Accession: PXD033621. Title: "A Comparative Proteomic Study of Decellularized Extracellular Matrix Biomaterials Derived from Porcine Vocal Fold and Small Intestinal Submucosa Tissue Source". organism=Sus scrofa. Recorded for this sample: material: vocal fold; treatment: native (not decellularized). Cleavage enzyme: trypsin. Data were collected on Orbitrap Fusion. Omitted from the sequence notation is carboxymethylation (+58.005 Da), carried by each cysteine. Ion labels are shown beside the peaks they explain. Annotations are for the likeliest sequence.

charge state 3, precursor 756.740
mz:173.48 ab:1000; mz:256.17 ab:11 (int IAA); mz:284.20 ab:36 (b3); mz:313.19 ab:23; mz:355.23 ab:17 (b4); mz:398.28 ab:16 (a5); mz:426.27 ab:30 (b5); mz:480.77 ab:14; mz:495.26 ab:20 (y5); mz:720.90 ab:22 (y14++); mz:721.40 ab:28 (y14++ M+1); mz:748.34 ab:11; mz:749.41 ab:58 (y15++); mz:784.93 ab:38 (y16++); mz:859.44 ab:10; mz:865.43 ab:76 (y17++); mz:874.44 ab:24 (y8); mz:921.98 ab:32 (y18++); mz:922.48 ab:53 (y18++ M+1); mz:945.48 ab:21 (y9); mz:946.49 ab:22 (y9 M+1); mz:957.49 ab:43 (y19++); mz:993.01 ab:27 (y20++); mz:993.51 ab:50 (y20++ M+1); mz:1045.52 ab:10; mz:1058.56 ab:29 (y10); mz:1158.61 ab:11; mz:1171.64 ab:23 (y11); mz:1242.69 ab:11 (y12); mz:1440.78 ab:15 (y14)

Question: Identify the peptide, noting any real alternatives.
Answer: GLIAAICAGPTALLAHEIGFGSK (confidence 99%)

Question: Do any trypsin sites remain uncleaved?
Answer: The peptide contains none.